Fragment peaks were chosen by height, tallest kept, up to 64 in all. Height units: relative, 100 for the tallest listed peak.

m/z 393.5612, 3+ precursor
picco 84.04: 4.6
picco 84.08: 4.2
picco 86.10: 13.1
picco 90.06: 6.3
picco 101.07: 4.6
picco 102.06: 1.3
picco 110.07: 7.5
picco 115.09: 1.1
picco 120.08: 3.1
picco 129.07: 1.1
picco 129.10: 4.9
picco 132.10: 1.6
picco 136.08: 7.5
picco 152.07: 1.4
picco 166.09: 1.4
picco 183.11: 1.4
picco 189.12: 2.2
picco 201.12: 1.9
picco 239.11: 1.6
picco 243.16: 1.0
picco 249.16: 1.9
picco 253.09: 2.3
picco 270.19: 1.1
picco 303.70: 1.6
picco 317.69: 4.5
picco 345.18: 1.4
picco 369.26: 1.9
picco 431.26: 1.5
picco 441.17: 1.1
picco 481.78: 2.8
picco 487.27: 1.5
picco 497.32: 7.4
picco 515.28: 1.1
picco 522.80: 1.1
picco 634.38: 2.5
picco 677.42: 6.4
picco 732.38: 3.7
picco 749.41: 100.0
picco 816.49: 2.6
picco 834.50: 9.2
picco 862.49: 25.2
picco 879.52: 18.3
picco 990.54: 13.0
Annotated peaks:
90.06 y1 +A
189.12 y2 +V
270.19 b2 +RL
369.26 b3 +V
497.32 b4 +Q
249.16 b4^2
634.38 b5 +H
317.69 b5^2
749.41 b6 +D
862.49 b7 +L
990.54 b8 +Q
732.38 b6-NH3
487.27 b8-NH3^2
834.50 a7
253.09 internal-HD
86.10 immonium L/I
101.07 immonium Q
110.07 immonium H
Candidate sequences:
1) RLVQHDLQVA	confident, 99%
Modifications: none | Error: +4.2 ppm | Explained intensity: 73% | Bond coverage: 8 of 9 | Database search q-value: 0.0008 | Protein: Coiled-coil domain-containing protein 50 (CCDC50, Q8IVM0) | Position in protein: 50-59 | Species: Homo sapiens | Measured neutral mass: 1177.662 Da | Order not shown by the fragments: R1-L2

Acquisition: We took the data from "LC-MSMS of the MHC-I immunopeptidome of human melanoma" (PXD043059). Sample species: Homo sapiens. The sample: extract: MHC class I immunoprecipitated peptides. Was there a digestion step? No, the peptides were measured without protease treatment. These spectra were measured on orbitrap.